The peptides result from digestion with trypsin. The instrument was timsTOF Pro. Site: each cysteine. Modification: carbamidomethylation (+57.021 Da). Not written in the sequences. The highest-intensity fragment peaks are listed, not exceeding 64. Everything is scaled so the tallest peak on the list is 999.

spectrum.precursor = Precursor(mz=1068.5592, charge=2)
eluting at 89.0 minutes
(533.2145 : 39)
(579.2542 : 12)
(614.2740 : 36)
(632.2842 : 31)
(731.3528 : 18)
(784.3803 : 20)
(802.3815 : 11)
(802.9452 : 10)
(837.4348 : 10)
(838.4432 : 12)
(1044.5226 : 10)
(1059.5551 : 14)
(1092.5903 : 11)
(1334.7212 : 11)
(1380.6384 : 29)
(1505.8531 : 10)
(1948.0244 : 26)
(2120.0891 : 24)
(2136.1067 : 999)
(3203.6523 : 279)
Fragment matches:
y6+: 837.4348
y9+: 1092.5903
y11+: 1334.7212
y17+: 1948.0244
b5+: 533.2145
b6+: 632.2842
b7+: 731.3528
b8+: 802.3815
b10+: 1044.5226
b6-H2O+: 614.2740
b8-H2O+: 784.3803
prec-H2O++: 1059.5551
prec+: 2136.1067
Possible sequences:
1. STQDTVVALEALAEYELKR (prob. 90%)
Mods: none
Chemical formula: C93H154N24O33
Calculated monoisotopic mass: 2135.1110 Da
Explained intensity: 77%
Source protein: Complement C4B (Chido/Rodgers blood group) (c4b, A0A8D0CMF4)
Position in protein: 1275-1293
Observed mass: 2135.104 Da